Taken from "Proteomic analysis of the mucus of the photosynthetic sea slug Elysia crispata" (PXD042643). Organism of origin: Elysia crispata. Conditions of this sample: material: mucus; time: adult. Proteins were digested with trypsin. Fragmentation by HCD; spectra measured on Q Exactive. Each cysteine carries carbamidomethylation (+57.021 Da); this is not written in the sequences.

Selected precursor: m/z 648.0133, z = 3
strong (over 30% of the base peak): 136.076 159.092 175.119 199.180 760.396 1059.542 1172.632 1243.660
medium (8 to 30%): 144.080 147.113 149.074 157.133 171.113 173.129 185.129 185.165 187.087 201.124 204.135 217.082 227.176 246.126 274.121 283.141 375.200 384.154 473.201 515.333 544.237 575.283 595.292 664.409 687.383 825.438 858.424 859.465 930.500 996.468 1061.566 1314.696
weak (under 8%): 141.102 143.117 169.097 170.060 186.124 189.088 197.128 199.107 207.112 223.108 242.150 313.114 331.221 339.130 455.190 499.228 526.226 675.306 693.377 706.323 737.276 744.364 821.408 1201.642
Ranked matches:
  LIGGSEAAAIEAVGKAEAER: 99%
Mods: none | Mass error: +0.7 ppm | Intensity explained: 49% | Protein match: Band 7 domain-containing protein (RRG08_007724, A0AAE0YJH9) | Residues: 321-340 | Measured neutral mass: 1941.018 Da
Fragment ions: 143.117 -> int(IG-28) | 157.133 -> int(AI-28) | 171.113 -> int(IG) | 175.119 -> y1 | 185.129 -> int(AI) | 186.124 -> int(GK) | 189.088 -> int(SE-28) | 199.180 -> a2 | 217.082 -> int(SE) | 227.176 -> b2 | 375.200 -> y3 | 575.283 -> y5 | 693.377 -> y14^2+ | 760.396 -> y7 | 821.408 -> y17-17^2+ | 858.424 -> y18^2+ | 859.465 -> y8 | 930.500 -> y9 | 1059.542 -> y10 | 1172.632 -> y11 | 1243.660 -> y12 | 1314.696 -> y13